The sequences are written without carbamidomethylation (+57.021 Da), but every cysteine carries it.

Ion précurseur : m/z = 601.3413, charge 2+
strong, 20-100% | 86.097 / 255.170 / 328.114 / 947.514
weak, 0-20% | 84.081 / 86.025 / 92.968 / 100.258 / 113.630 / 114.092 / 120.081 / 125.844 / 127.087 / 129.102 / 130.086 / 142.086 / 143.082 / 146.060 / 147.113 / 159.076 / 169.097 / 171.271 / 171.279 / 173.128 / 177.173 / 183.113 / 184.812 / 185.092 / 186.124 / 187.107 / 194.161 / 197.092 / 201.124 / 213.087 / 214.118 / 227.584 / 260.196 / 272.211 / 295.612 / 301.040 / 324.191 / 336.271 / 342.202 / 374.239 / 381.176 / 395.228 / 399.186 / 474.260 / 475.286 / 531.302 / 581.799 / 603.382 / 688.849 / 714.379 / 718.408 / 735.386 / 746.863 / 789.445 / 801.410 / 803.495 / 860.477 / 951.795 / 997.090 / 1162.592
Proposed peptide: [Acetyl]-VLSAADKTNIK
Conf.: very high, 99%
Mods: acetylation on the N-terminus; Molecular formula: C52H92N14O18; Calculated mass: 1200.6714 Da; Cleavages seen: 10 of 10; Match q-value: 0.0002; Measured neutral mass: 1200.668 Da
Annotation:
84.081 → immonium K-NH3
86.097 → immonium L/I
114.092 → a1+
129.102 → y1-H2O+
130.086 → y1-NH3+
142.086 → b1+
143.082 → int(AA)
147.113 → y1+
159.076 → int(SA)
173.128 → int(LS-CO)
183.113 → int(LS-H2O)
201.124 → int(LS)
255.170 → b2+
260.196 → y2+
324.191 → b3-H2O+
342.202 → b3+
374.239 → y3+
395.228 → y7++
474.260 → y9++
475.286 → y4+
603.382 → y5+
718.408 → y6+
789.445 → y7+
860.477 → y8+
947.514 → y9+

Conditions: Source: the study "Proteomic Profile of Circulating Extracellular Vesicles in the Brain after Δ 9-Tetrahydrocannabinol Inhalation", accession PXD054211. Origin (species): Rattus norvegicus. Sample details: strain: Wistar; material: cerebrospinal fluid extracellular vesicles; extract: size-exclusion EV isolation, RIPA lysis, tryptic digest. Digestion protease: trypsin. Measured on Q Exactive HF-X.